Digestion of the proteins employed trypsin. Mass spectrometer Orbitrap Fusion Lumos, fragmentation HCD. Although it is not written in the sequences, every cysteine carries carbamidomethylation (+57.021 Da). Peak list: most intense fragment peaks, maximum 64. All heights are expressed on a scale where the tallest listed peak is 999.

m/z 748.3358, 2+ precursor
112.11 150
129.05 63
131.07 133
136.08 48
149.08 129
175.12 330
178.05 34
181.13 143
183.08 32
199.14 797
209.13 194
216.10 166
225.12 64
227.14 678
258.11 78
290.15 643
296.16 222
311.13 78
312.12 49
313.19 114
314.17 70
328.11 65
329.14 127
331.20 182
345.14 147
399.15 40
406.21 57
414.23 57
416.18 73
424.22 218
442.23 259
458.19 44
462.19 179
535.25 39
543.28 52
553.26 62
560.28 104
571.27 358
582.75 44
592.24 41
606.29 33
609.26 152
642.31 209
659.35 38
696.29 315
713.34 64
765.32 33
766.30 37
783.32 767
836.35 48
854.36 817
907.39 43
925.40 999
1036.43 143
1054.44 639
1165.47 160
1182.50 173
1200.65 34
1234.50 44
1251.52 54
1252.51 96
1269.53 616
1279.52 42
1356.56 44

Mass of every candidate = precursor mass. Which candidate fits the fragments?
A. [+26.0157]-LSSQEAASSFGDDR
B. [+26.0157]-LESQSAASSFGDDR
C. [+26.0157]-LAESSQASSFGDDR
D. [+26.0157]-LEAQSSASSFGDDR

A, sequence [+26.0157]-LSSQEAASSFGDDR.

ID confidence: probable
Peaks accounted for:
m/z 175.12: y1 +R
m/z 290.15: y2 +D
m/z 462.19: y4 +GD
m/z 609.26: y5 +F
m/z 696.29: y6 +S
m/z 783.32: y7 +S
m/z 854.36: y8 +A
m/z 925.40: y9 +A
m/z 1054.44: y10 +E
m/z 1182.50: y11 +Q
m/z 1269.53: y12 +S
m/z 1356.56: y13 +S
m/z 227.14: b2 +[+26.0157]-LS
m/z 314.17: b3 +S
m/z 442.23: b4 +Q
m/z 571.27: b5 +E
m/z 642.31: b6 +A
m/z 713.34: b7 +A
m/z 592.24: y5-NH3
m/z 765.32: y7-H2O
m/z 766.30: y7-NH3
m/z 836.35: y8-H2O
m/z 907.39: y9-H2O
m/z 1036.43: y10-H2O
m/z 1165.47: y11-NH3
m/z 582.75: y11-H2O^2
m/z 1251.52: y12-H2O
m/z 1252.51: y12-NH3
m/z 209.13: b2-H2O
m/z 296.16: b3-H2O
m/z 424.22: b4-H2O
m/z 553.26: b5-H2O
m/z 112.11: a1
m/z 199.14: a2
m/z 414.23: a4
m/z 543.28: a5
m/z 216.10: internal-SQ
m/z 258.11: internal-QE
m/z 311.13: internal-QEA-H2O
m/z 329.14: internal-QEA
m/z 345.14: internal-SQE
m/z 416.18: internal-SQEA